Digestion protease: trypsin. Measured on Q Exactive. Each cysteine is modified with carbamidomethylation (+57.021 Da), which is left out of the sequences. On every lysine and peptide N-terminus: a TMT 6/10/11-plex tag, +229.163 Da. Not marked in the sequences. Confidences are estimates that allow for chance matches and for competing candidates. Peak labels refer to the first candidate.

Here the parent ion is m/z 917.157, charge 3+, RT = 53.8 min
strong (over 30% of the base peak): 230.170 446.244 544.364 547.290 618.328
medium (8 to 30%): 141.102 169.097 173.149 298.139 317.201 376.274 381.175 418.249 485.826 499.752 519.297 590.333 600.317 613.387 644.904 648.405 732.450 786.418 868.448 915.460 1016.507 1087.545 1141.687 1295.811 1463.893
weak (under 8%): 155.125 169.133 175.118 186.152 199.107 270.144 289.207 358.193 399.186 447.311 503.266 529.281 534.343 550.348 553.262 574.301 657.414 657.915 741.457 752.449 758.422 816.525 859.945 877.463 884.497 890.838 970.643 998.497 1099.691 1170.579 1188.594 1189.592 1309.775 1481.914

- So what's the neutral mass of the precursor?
  First m/z − 1.00728, then × 3: 2748.449 Da.

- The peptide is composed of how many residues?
  20 residues long.

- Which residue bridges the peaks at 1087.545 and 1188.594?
  The match is threonine (T): gap 101.049, residue mass 101.048.

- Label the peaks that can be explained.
  141.102: int AP-28; 169.097: int AP; 199.107: int TP; 230.170: cleaved tag; 270.144: int TAP; 289.207: a1; 298.139: int PAE; 317.201: b1; 376.274: y1; 399.186: int ETAP; 418.249: a2; 446.244: b2; 447.311: y2; 485.826: y5-98^2; 519.297: a3; 529.281: b3-18; 544.364: y3; 547.290: b3; 550.348: y6-98^2; 590.333: y6-18^2; 600.317: b4-18; 613.387: y4-98; 618.328: b4; 648.405: y8-98^2; 732.450: y10-98^2; 758.422: a6; 786.418: b6; 884.497: precursor-98^3; 915.460: b7; 970.643: y5-98; 998.497: b8-18; 1016.507: b8; 1087.545: b9; 1099.691: y6-98; 1170.579: b10-18; 1188.594: b10; 1189.592: b10 iso1; 1295.811: y8-98; 1463.893: y10-98

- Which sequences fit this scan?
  {"SETAPAETATPAPVEKS(+79.97)PAK": "99%"}

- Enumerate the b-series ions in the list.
  b1, b2, b3, b4, b6, b7, b8, b9 and b10.